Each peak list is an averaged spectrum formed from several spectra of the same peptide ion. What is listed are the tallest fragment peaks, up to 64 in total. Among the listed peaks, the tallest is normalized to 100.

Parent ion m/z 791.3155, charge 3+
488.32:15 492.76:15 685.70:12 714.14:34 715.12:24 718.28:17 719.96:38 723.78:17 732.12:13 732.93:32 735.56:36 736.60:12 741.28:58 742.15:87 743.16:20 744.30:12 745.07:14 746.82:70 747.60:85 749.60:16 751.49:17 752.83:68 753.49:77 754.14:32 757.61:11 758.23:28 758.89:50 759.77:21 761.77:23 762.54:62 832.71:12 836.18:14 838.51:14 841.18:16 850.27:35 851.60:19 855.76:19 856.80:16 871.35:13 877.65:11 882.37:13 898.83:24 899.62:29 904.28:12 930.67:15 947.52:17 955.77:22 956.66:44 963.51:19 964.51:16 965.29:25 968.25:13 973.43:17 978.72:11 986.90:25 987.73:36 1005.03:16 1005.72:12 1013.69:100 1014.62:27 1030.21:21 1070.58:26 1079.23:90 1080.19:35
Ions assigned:
1013.69,y17++
1079.23,y18++
753.49,y19+++
758.89,parent-H3PO4+++
956.66,y16++
719.96,y18+++
714.14,y12++
898.83,y15++
751.49,b13++
488.32,y4
871.35,y7
Rank 1: NTMNDS[Phospho]SDTQVDIHMDHGFK [very low, 35%]; or NTMNDSS[Phospho]DTQVDIHMDHGFK [very low, 35%]; or NTMNDSSDT[Phospho]QVDIHMDHGFK [very low, 30%]
Too few site-determining ions to place the modification firmly.

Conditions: Taxonomy: Plasmodium falciparum. Ion dissociation was performed by CID. Fragment masses are of low resolution, good to about 0.5 m/z.